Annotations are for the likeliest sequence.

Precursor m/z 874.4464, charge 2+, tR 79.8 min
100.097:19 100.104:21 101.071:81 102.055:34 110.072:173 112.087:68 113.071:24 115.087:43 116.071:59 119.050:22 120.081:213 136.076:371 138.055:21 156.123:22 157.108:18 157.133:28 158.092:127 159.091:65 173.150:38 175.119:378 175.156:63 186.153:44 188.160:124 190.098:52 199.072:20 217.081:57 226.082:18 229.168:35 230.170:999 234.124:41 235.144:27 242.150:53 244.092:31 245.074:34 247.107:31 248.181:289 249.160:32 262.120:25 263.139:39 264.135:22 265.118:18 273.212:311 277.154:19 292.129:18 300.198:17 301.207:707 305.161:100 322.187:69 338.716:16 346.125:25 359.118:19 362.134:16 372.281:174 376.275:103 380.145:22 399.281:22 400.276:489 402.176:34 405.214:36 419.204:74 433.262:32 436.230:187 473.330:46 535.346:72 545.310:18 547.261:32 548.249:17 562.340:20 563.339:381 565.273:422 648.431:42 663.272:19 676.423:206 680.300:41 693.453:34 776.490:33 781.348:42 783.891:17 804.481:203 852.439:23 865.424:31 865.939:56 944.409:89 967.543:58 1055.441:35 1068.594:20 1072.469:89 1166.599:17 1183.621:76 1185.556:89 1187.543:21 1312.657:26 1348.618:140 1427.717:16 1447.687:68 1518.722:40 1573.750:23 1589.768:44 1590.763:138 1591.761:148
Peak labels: y1 +R = 175.119 | y2 +F = 322.187 | y3 +N = 436.230 | y4 +E = 565.273 | y5 +D = 680.300 | y6 +T = 781.348 | y7 +Y = 944.409 | y8 +Q = 1072.469 | y9 +L = 1185.556 | y10 +Y = 1348.618 | y11 +V = 1447.687 | b1 +(tmt)-A = 301.207 | b2 +V = 400.276 | b3 +Y = 563.339 | b4 +L = 676.423 | b5 +Q = 804.481 | b6 +Y = 967.543 | b7 +T = 1068.594 | b8 +D = 1183.621 | b9 +E = 1312.657 | y1-H2O = 157.108 | y1-NH3 = 158.092 | y2-NH3 = 305.161 | y3-NH3 = 419.204 | y4-H2O = 547.261 | y4-NH3 = 548.249 | y5-NH3 = 663.272 | y8-NH3 = 1055.441 | b8-NH3 = 1166.599 | a1 = 273.212 | a2 = 372.281 | a3 = 535.346 | a4 = 648.431 | a5 = 776.490 | prec-NH3++ = 865.939 | internal TD-H2O = 199.072 | internal TD = 217.081 | internal EN-H2O = 226.082 | internal NF-CO = 234.124 | internal VY-CO = 235.144 | internal LQ = 242.150 | internal EN = 244.092 | internal DE = 245.074 | internal YT-H2O = 247.107 | internal YL-CO = 249.160 | internal NF = 262.120 | internal VY = 263.139 | internal QY-CO = 264.135 | internal YT = 265.118 | internal YL = 277.154 | internal QY = 292.129 | internal TDE = 346.125 | internal DEN = 359.118 | internal YTD-H2O = 362.134 | internal YTD = 380.145 | internal YLQ = 405.214 | Q immonium = 101.071 | E immonium = 102.055 | R-NH3 immonium = 112.087 | F immonium = 120.081 | Y immonium = 136.076 | tag ion = 230.170
Likeliest peptide: (tmt)-AVYLQYTDENFR
Probability: 99%
Also possible: none
Calculated mass: 1746.8780 Da | Precursor mass error: +0.1 ppm | Bond coverage: 11 of 11 | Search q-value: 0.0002 | Organism: Bos taurus

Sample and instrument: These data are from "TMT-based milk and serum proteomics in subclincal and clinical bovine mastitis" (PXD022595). This sample is of Bos taurus origin. Conditions of this sample: material: serum. Enzyme used for proteolysis: trypsin. Instrument = Q Exactive.